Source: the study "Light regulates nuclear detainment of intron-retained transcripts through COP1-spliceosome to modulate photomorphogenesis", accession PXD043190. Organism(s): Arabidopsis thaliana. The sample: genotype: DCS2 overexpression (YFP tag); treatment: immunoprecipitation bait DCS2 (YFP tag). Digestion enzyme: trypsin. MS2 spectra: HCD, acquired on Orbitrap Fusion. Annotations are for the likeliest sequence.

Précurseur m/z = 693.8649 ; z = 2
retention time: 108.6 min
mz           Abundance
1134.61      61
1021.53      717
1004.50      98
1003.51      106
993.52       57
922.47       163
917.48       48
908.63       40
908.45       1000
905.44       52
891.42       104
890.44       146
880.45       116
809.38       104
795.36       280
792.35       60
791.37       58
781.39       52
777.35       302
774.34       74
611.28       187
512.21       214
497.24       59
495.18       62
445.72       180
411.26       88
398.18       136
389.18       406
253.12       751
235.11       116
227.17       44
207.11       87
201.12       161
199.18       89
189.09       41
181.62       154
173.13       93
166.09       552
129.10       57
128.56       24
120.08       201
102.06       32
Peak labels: 166.09 -> y1 +F | 253.12 -> y2 +S | 497.24 -> b5 | 611.28 -> b6 +N | 795.36 -> b8 +PS | 908.45 -> b9 +I | 1021.53 -> b10 +L | 1134.61 -> b11 +I | 235.11 -> y2-H2O | 777.35 -> b8-H2O | 890.44 -> b9-H2O | 891.42 -> b9-NH3 | 1003.51 -> b10-H2O | 1004.50 -> b10-NH3 | 880.45 -> a9 | 173.13 -> internal-SI-CO | 199.18 -> internal-IL-CO | 201.12 -> internal-SI | 227.17 -> internal-IL | 411.26 -> internal-PSIL | 512.21 -> internal-PGNEN | 102.06 -> imm E | 120.08 -> imm F
Proposed sequence: VPGNENPSILISF (prob. 0.98)
Modified residues: none
Molecular formula: C63H99N15O20
Cleavages seen: 7 of 12
Neutral mass: 1385.715 Da
Order not fixed by the main ion series: V1-E5, P7-S8